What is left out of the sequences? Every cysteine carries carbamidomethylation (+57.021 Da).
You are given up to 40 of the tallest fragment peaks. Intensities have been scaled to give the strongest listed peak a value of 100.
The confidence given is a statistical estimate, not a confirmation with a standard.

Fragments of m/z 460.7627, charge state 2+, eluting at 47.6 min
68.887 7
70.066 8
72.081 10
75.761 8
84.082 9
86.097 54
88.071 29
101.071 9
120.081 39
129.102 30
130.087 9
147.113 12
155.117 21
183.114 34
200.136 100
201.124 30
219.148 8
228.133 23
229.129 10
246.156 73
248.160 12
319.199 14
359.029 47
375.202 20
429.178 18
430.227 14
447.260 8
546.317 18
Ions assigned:
147.113 y1
248.160 y2
319.199 y3
447.260 y4
546.317 y5
228.133 b2
375.202 b3
129.102 y1-H2O
130.087 y1-NH3
430.227 y4-NH3
200.136 a2
72.081 imm(V)
84.082 imm(K-NH3)
86.097 imm(L/I)
101.071 imm(Q)
120.081 imm(F)
Top candidate: NLFVQATK
Confidence: 99%
Alternative assignments: none
Modified residues: none
Mass error: -2.0 ppm
Intensity explained: 57%
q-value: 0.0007
Species: Streptococcus pneumoniae
Measured neutral mass: 919.511 Da
Residues the ladder does not order: N1-L2

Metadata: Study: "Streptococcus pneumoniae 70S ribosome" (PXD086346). The sample was obtained from Streptococcus pneumoniae TIGR4. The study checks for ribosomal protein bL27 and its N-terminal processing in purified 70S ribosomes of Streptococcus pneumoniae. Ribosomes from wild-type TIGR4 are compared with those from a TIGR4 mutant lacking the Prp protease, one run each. Conditions of this sample: strain: TIGR4; material: purified 70S ribosome; genotype: wild type; extract: in-gel trypsin digest, three gel slices. Protease for the digest: trypsin. Acquired on Q Exactive HF.